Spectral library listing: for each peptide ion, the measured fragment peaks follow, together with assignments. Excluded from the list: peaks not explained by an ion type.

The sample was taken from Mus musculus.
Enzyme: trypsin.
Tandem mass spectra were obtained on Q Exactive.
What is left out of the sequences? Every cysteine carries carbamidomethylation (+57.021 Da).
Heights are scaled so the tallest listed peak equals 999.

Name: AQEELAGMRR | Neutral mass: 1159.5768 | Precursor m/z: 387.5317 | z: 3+
• 481.25 : 999 (y8++)
• 536.76 : 732 (y9-NH3++)
• 352.20 : 415 (y6++)
• 416.73 : 393 (y7++)
• 175.12 : 383 (y1)
• 183.08 : 311 (b2-NH3)
• 472.24 : 280 (y8-H2O++)
• 502.25 : 271 (y4-NH3)
• 200.10 : 245 (b2)
• 573.29 : 228 (y5-NH3)
• 295.66 : 197 (y5++)
• 241.08 : 155 (internal-EE-H2O)
• 259.09 : 155 (internal-EE)
• 545.28 : 150 (y9++)
• 407.72 : 123 (y7-H2O++)
• 231.10 : 114 (internal-EE-CO)
• 102.06 : 96 (imm. E)
• 112.09 : 95 (imm. R-NH3)
• 590.32 : 94 (y5)
• 686.38 : 93 (y6-NH3)
• 260.14 : 74 (y4++)
• 519.28 : 65 (y4)
• 129.07 : 40 (internal-AG)
//
P(correct): 0.99

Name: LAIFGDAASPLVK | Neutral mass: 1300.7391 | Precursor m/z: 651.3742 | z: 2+
• 185.13 : 999 (b2)
• 1004.54 : 786 (y10)
• 857.47 : 769 (y9)
• 456.32 : 647 (y4)
• 157.13 : 398 (a2)
• 120.08 : 372 (imm. F)
• 298.21 : 330 (b3)
• 233.16 : 314 (internal-IF-CO)
• 685.42 : 233 (y7)
• 543.35 : 218 (y5)
• 800.45 : 167 (y8)
• 614.39 : 158 (y6)
• 261.16 : 149 (internal-IF)
• 246.18 : 127 (y2)
• 211.14 : 123 (internal-PL)
• 147.11 : 117 (y1)
• 1117.62 : 91 (y11)
• 320.12 : 90 (internal-FGD)
• 310.21 : 86 (internal-PLV)
• 129.10 : 71 (y1-H2O)
• 318.18 : 59 (internal-IFG)
• 183.15 : 57 (internal-PL-CO)
• 298.18 : 57 (internal-SPL)
• 130.09 : 53 (y1-NH3)
• 332.20 : 47 (internal-AIF)
• 397.24 : 47 (internal-SPLV)
• 1188.66 : 47 (y12)
• 391.16 : 43 (internal-FGDA)
• 205.10 : 43 (internal-FG)
• 228.17 : 42 (y2-H2O)
//
P(correct): 0.99

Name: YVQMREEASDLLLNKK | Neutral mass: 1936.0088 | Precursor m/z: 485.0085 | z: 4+
• 136.08 : 999 (imm. Y)
• 235.14 : 462 (a2)
• 502.33 : 294 (y4)
• 129.10 : 257 (y1-H2O)
• 615.42 : 182 (y5)
• 389.25 : 143 (y3)
• 199.18 : 84 (internal-LL-CO)
• 243.14 : 78 (internal-NK)
• 275.21 : 77 (y2)
• 263.14 : 75 (b2)
• 1209.51 : 74 (b10)
• 228.13 : 64 (internal-VQ)
• 147.11 : 63 (y1)
• 227.17 : 58 (internal-LL)
• 773.92 : 53 (y13++)
• 308.21 : 49 (y5++)
• 130.09 : 43 (y1-NH3)
• 101.07 : 42 (imm. Q)
• 364.75 : 41 (y6++)
• 102.06 : 37 (imm. E)
• 372.22 : 34 (y3-NH3)
//
P(correct): 0.99

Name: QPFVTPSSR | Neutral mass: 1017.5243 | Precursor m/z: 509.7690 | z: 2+
• 500.76 : 999 (prec-H2O++)
• 446.24 : 792 (y4)
• 120.08 : 779 (imm. F)
• 547.28 : 719 (y5)
• 208.11 : 642 (b2-H2O)
• 793.42 : 612 (y7)
• 175.12 : 309 (y1)
• 646.35 : 256 (y6)
• 209.09 : 189 (b2-NH3)
• 201.12 : 144 (internal-VT)
• 101.07 : 113 (a1)
• 429.21 : 111 (y4-NH3)
• 173.13 : 105 (internal-VT-CO)
• 348.19 : 77 (internal-FVT)
//
P(correct): 0.99